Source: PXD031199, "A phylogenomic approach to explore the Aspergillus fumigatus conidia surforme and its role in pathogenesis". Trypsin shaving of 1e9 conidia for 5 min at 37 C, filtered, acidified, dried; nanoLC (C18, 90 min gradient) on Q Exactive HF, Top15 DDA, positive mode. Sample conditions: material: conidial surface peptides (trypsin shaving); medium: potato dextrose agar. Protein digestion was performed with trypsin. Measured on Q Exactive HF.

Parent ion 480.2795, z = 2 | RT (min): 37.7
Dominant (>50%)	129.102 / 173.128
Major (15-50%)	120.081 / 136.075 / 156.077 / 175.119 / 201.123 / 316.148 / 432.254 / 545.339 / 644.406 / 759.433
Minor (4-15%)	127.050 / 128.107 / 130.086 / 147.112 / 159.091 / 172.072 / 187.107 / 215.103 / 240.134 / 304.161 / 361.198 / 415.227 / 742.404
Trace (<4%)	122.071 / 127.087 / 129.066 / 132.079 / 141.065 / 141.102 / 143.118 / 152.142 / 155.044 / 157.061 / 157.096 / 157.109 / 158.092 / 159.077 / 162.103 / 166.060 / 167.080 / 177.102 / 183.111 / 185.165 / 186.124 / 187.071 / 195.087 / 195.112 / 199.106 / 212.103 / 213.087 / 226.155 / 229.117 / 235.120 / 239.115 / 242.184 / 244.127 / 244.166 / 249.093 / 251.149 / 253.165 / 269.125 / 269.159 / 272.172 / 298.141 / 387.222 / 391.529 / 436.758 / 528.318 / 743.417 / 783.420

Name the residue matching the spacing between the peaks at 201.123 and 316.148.
The observed gap, 115.025, agrees with the residue mass of aspartate (D), 115.027.

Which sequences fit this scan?
SLDVIKER
Match probability: 99%

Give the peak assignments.
157.109 -> y1-H2O, 158.092 -> y1-NH3, 173.128 -> a2, 175.119 -> y1, 183.111 -> b2-H2O, 187.107 -> int DV-CO, 201.123 -> b2, 215.103 -> int DV, 229.117 -> int LD, 242.184 -> int IK, 298.141 -> b3-H2O, 304.161 -> y2, 316.148 -> b3, 432.254 -> y3, 436.758 -> y7++, 528.318 -> y4-NH3, 545.339 -> y4, 644.406 -> y5, 742.404 -> y6-NH3, 759.433 -> y6